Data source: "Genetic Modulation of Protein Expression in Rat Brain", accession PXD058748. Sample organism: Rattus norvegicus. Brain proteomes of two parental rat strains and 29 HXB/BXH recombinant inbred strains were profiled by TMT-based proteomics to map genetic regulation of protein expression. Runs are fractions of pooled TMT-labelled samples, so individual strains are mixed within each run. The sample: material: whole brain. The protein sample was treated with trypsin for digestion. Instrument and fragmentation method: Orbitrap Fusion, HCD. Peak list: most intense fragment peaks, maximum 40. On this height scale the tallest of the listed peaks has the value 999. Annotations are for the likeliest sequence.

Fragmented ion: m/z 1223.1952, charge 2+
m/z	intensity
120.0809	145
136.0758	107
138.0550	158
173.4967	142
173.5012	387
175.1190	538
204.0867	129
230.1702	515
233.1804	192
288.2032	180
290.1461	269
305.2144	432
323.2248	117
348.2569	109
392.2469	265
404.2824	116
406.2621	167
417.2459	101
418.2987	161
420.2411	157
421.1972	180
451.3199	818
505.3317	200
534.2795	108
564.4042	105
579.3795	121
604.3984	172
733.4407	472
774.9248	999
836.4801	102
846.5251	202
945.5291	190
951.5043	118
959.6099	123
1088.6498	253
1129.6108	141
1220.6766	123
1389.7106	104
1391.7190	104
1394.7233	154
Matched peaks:
| m/z | ion |
|---|---|
| 305.2144 | tag ion |
| 392.2469 | b(1) |
| 451.3199 | y(1) |
| 505.3317 | b(2) |
| 579.3795 | y(2) |
| 604.3984 | b(3) |
| 733.4407 | b(4) |
| 836.4801 | y(4) |
| 846.5251 | b(5) |
| 951.5043 | y(5) |
| 959.6099 | b(6) |
| 1088.6498 | b(7) |
| 1220.6766 | y(8) |
Rank 1: [TMTpro]-SLVEIIEHGLVDEQQK[TMTpro], 99%
Mods: a TMTpro tag on the N-terminus and a TMTpro tag on K16 | Chemical formula: C96[13C]14H183N23[15N]4O34 | Calculated monoisotopic mass: 2444.3772 Da | Mass error: -0.5 ppm | Explained intensity: 37% | Cleavages seen: 12 of 15 | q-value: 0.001 | Precursor neutral mass: 2444.376 Da